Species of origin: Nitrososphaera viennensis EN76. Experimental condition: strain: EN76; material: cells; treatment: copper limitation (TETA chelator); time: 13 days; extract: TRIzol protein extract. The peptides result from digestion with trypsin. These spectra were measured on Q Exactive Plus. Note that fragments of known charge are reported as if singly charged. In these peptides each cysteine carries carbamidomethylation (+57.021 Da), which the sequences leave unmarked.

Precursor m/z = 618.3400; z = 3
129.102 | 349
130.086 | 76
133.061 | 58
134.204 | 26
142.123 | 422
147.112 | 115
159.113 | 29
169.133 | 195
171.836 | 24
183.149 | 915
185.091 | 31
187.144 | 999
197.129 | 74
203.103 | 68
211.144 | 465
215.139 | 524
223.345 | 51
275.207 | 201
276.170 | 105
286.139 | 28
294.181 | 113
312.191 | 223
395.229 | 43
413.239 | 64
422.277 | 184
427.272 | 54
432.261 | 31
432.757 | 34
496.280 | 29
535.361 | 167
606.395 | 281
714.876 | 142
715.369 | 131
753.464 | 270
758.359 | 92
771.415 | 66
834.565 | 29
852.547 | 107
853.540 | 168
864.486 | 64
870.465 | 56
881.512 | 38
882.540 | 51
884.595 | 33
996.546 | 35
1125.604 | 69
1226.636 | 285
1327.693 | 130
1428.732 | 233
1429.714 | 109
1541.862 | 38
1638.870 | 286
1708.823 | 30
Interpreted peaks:
147.112: y1 +K
275.207: y2 +K
422.277: y3 +F
535.361: y4 +L
606.395: y5 +A
753.464: y6 +F
881.512: y7 +Q
996.546: y8 +D
1125.604: y9 +E
1226.636: y10 +T
1327.693: y11 +T
1428.732: y12 +T
714.876: y12++
771.415: y13++ +L
1638.870: y14 +P
870.465: y15++ +T
215.139: b2 +IT
312.191: b3 +P
129.102: y1-H2O
130.086: y1-NH3
864.486: y7-NH3
432.757: y7-NH3++
197.129: b2-H2O
294.181: b3-H2O
187.144: a2
183.149: internal PL-CO
185.091: internal TT-H2O
203.103: internal TT
211.144: internal PL
276.170: internal FK
413.239: internal TPLT
Ranking: {"ITPLTTTEDQFALFKK": 0.99}
PTMs: none; Intensity explained: 79%; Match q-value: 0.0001; From protein: anthranilate synthase (trpE, A0A060HGE2); Residues: 15-30; Taxon: Nitrososphaera viennensis; Observed mass: 1851.998 Da